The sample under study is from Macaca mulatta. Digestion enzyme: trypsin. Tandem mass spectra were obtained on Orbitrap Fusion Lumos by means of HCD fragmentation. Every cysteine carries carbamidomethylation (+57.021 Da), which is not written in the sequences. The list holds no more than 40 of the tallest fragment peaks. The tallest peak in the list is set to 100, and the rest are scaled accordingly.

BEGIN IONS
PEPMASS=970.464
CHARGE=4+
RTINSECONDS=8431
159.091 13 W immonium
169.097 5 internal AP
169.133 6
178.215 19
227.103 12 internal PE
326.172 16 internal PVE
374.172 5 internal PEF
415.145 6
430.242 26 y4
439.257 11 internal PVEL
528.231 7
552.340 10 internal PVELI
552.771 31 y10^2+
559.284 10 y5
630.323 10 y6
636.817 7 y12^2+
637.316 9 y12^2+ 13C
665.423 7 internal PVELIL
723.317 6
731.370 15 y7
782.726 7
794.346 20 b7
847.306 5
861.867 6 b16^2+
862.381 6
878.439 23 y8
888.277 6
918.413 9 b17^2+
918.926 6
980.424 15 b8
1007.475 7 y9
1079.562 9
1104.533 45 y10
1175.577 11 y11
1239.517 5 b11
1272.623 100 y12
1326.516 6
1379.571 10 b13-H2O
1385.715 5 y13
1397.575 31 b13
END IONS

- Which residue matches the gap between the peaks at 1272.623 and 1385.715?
  A gap of 113.092 fits leucine or isoleucine (L/I), residue mass 113.084.

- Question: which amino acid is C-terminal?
  Arginine (R).

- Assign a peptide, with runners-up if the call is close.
  LHDNENAWSGDSAPVELILSDETLPAPEFTAEPASR, probability 0.99